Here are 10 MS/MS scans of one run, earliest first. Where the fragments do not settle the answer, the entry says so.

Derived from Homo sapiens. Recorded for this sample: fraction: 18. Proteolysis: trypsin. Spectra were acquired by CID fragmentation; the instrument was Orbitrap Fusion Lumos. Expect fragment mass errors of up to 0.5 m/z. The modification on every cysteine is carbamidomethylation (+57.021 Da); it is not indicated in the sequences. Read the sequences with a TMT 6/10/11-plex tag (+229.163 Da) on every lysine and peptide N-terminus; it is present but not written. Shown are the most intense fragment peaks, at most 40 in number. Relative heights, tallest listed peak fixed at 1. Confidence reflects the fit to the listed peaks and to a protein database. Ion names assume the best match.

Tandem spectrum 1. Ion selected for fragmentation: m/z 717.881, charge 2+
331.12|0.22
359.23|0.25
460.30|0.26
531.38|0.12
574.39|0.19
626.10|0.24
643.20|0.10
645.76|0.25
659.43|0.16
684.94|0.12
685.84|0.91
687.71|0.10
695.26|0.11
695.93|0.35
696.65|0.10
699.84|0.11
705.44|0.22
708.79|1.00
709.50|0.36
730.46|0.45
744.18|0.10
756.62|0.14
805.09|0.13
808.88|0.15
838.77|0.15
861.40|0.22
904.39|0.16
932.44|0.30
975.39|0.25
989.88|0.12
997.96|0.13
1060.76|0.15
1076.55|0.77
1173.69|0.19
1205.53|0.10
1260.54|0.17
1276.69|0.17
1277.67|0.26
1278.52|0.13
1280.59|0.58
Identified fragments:
ion	m/z
y5	574.39
y6	705.44
y8	904.39
y9	975.39
y10	1076.55
b1	359.23
b2	460.30
b3	531.38
b4	659.43
b5	730.46
b6	861.40
b7	932.44
b9	1173.69
b10	1260.54
a1	331.12
parent-H2O++	708.79
Candidate sequences:
1. ETAQAMAQLSR: near certain
Share of listed intensity explained: 49%
Protein: Exostosin-2 (EXT2, Q93063)
Order taken from the database: Q8-L9

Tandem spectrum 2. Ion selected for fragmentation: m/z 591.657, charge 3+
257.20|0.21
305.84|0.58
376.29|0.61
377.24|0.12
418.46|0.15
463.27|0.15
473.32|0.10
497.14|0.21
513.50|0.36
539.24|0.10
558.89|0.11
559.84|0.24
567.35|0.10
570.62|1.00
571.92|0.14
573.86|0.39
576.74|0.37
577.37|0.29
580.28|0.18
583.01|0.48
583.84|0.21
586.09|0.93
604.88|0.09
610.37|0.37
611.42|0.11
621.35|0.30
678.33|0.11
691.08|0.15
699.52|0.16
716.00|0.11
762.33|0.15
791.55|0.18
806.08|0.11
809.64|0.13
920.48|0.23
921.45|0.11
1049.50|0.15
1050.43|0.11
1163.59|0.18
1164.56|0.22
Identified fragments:
ion	m/z
y1	376.29
y2	513.50
y2++	257.20
y3	610.37
y3++	305.84
y8++	576.74
y10++	716.00
b3	621.35
b4	678.33
b5	791.55
b6	920.48
b7	1049.50
b8	1163.59
b10++	699.52
y5-H2O++	418.46
y1 M+1	377.24
y3 M+1	611.42
b6 M+1	921.45
b7 M+1	1050.43
Candidate sequences:
1. IYDGLEENPHK: near certain
Share of listed intensity explained: 45%
Protein: Low-density lipoprotein receptor-related protein 12 (LRP12, Q9Y561)
Order taken from the database: Y2-D3

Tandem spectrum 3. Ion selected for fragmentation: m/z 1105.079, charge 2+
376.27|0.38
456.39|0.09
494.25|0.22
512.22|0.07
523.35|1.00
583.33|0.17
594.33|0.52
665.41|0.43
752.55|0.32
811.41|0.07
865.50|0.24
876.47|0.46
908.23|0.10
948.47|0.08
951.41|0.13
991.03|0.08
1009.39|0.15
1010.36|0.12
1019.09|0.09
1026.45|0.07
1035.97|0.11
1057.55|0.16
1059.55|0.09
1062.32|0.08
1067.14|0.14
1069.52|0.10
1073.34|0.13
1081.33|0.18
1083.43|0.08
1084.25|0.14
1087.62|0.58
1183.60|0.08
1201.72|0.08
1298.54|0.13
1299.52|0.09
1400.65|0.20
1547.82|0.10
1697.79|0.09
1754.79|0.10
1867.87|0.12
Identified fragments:
ion	m/z
y11	1009.39
y14	1298.54
b2	456.39
y11 M+1	1010.36
y14 M+1	1299.52
Candidate sequences:
1. LLGPSLTSTTPASSSSGSSSR: toss-up

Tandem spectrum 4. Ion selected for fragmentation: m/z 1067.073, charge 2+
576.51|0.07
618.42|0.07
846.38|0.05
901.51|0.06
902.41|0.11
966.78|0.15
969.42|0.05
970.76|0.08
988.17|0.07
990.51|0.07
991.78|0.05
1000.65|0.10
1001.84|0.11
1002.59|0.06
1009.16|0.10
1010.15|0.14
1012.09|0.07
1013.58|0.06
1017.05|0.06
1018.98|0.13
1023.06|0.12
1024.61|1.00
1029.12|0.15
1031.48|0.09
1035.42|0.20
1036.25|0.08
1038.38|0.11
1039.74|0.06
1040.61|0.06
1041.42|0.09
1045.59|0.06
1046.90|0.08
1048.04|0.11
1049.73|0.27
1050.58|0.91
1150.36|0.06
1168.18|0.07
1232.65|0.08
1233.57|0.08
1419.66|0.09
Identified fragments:
ion	m/z
y3	618.42
y6	990.51
y8	1232.65
b7	901.51
Candidate sequences:
1. LASTIADNQEQDLEK: toss-up

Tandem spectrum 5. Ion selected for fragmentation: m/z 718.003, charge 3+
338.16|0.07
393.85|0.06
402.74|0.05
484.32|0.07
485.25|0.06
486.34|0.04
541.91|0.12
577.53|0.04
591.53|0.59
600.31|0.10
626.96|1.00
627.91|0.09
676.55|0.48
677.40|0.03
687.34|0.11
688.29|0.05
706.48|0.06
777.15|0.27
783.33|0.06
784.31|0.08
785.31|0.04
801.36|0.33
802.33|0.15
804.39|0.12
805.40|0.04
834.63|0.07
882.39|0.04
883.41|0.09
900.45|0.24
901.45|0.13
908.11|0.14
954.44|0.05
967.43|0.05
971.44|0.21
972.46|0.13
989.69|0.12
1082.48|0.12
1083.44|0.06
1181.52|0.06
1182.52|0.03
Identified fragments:
ion	m/z
y2	338.16
y4	600.31
y5	687.34
y6	801.36
y7	900.45
y8	971.44
b6	804.39
b6++	402.74
b7	967.43
b8	1082.48
b8++	541.91
b9	1181.52
b9++	591.53
b10++	626.96
b11++	676.55
b13++	777.15
b14++	834.63
b15++	908.11
b16++	989.69
y6-H2O	783.33
y6-NH3	784.31
y7-H2O	882.39
y7-NH3	883.41
y8-NH3	954.44
y5 M+1	688.29
y6-NH3 M+1	785.31
y6 M+1	802.33
b6 M+1	805.40
y7 M+1	901.45
y8 M+1	972.46
b8 M+1	1083.44
b9 M+1	1182.52
Candidate sequences:
1. GQGCTAYDVAVNSDFYR: near certain
Share of listed intensity explained: 92%
Protein: PIH1 domain-containing protein 1 (PIH1D1, Q9NWS0)
Order taken from the database: G1-A6

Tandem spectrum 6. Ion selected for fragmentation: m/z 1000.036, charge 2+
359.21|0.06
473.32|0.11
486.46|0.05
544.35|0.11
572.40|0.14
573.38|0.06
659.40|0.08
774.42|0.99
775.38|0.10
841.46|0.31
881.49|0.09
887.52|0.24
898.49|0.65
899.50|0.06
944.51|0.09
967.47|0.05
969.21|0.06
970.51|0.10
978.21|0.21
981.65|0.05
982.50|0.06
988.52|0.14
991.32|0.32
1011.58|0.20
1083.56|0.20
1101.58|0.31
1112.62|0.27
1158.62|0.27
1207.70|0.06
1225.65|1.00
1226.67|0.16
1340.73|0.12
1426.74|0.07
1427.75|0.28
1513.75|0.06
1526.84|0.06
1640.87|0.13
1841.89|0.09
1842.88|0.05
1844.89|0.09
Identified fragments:
ion	m/z
y4	486.46
y5	573.38
y8	841.46
y9	898.49
y10	1011.58
y11	1112.62
y12	1225.65
y13	1340.73
y14	1427.75
y15	1526.84
y16	1640.87
b1	359.21
b2	473.32
b3	572.40
b4	659.40
b5	774.42
b6	887.52
b7	988.52
b8	1101.58
b9	1158.62
b12	1426.74
b13	1513.75
y9-NH3	881.49
y12-H2O	1207.70
b7-H2O	970.51
b8-H2O	1083.56
a3	544.35
parent-H2O++	991.32
b5 M+1	775.38
y9 M+1	899.50
y12 M+1	1226.67
Candidate sequences:
1. ENVSDLTLGPGNSPITR: near certain
Share of listed intensity explained: 90%
Protein: AMMECR1-like protein (AMMECR1L, Q6DCA0)
Order taken from the database: P10-N12, P14-R17

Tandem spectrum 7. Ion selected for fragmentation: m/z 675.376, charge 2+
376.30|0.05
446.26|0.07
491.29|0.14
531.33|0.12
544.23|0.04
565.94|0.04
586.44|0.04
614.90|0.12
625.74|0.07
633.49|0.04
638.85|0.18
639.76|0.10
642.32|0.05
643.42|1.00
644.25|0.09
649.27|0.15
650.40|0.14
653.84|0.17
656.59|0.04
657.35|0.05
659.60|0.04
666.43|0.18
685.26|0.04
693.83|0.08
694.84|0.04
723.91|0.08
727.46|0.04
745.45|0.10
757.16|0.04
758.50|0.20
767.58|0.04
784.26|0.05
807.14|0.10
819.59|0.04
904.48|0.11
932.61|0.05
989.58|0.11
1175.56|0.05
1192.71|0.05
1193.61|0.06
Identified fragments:
ion	m/z
y4	446.26
y7	819.59
y8	932.61
y9	989.58
b3	531.33
b6	904.48
b9	1175.56
parent-H2O++	666.43
Candidate sequences:
1. MGIFPESLAR: very likely
Share of listed intensity explained: 18%
Protein: Serine/threonine-protein kinase LATS1 (LATS1, O95835)
Order taken from the database: F4-E6, S7-A9

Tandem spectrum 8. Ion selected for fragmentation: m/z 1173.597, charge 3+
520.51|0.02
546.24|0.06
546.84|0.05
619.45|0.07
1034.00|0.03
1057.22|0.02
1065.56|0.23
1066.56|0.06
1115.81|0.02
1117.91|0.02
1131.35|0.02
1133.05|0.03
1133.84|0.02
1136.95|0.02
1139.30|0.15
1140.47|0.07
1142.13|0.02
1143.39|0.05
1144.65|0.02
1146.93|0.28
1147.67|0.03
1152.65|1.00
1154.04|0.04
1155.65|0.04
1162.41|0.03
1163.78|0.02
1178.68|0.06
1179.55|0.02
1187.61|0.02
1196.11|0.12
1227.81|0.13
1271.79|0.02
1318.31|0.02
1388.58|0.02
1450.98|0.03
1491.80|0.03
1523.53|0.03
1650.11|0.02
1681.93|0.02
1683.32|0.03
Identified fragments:
ion	m/z
y3	520.51
y4	619.45
y17++	1227.81
y23++	1523.53
b8	1065.56
b9	1178.68
y14-H2O++	1057.22
b8 M+1	1066.56
b9 M+1	1179.55
Candidate sequences:
1. LMSSNSTDLPLNIECFM[+15.9949]NDKDVSGK: very likely
Share of listed intensity explained: 21%
Protein: Heat shock protein 105 kDa (HSPH1, Q92598)
Order taken from the database: L1-M2, S3-D8, P10-D21, S23-K25

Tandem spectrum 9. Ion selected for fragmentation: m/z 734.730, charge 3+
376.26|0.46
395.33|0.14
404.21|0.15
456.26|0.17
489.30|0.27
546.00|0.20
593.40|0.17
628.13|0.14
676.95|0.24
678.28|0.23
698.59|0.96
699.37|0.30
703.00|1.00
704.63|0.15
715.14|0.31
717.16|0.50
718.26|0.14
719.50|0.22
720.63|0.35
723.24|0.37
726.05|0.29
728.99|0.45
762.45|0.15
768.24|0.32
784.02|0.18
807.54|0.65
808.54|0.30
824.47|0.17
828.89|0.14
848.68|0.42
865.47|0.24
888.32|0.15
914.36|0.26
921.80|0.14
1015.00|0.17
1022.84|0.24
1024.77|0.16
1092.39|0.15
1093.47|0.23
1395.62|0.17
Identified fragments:
ion	m/z
y6	719.50
y12	1395.62
y12++	698.59
b3	593.40
b5	807.54
b5++	404.21
b8++	546.00
b16++	1015.00
b2 or y4-NH3	456.26
parent-H2O+++	728.99
b5 M+1	808.54
Candidate sequences:
1. LIHLTPADYDDFVNAIR: very likely
Share of listed intensity explained: 31%
Protein: Zinc finger SWIM domain-containing protein 8 (ZSWIM8, A7E2V4)
Order taken from the database: L1-H3, L4-T5, P6-D8, Y9-D11, F12-I16

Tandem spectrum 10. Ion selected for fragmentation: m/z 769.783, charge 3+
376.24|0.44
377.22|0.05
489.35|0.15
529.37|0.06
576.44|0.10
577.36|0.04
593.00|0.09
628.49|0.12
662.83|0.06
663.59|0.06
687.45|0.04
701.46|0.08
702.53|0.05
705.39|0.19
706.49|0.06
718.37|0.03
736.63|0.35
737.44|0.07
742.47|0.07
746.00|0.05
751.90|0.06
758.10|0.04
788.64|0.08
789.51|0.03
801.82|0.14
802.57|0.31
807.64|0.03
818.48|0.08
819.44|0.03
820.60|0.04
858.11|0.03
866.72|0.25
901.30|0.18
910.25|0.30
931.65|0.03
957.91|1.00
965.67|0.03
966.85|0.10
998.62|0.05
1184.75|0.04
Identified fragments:
ion	m/z
y1	376.24
y2	489.35
y3	576.44
y4	705.39
y5	818.48
y6	965.67
b3	529.37
b5	701.46
b8	998.62
b9	1184.75
b9++	593.00
b10++	628.49
b13++	801.82
b14++	866.72
b15++	910.25
b16++	966.85
y4-H2O	687.45
b11-H2O++	662.83
b12-H2O++	736.63
b16-H2O++	957.91
y1 M+1	377.22
y3 M+1	577.36
b5 M+1	702.53
y4 M+1	706.49
y5 M+1	819.44
Candidate sequences:
1. SLVTASPLWASFLESLK: near certain
Share of listed intensity explained: 78%
Protein: Protein ecdysoneless homolog (ECD, O95905)
Order taken from the database: S1-V3, T4-A5, S6-L8